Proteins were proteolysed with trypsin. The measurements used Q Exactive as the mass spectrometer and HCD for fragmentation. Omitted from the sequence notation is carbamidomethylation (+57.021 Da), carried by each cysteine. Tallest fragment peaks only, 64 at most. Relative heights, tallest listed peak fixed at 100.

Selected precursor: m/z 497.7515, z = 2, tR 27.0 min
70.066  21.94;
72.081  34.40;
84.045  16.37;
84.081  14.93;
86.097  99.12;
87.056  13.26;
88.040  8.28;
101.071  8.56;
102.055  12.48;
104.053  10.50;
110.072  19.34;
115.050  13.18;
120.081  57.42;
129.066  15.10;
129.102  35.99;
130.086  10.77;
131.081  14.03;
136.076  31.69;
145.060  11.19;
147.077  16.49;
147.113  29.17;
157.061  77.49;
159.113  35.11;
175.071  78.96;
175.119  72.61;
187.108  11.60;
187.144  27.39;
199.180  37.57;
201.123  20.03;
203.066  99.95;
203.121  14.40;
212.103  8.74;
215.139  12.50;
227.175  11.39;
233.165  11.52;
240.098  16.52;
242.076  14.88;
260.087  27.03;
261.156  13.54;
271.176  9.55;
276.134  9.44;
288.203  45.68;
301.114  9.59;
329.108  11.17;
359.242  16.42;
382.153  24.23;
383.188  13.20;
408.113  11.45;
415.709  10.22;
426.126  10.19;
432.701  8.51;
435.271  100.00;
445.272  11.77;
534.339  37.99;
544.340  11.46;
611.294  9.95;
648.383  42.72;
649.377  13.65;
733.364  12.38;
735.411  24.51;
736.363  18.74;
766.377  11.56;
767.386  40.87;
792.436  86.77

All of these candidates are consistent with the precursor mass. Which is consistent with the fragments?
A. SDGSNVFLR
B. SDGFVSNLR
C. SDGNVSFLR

Answer: A

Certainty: 0.99
Explained peaks: 435.271 y3, 203.066 b2, 86.097 Imm-L/I, 792.436 y7, 175.071 a2, 175.119 y1, 120.081 Imm-F, 288.203 y2, 648.383 y5, 534.339 y4, 72.081 Imm-V, 260.087 b3, 735.411 y6, 242.076 b3-H2O, 87.056 Imm-N, 145.060 internal GS, 329.108 b4-H2O, 271.176 y2-NH3, 88.040 Imm-D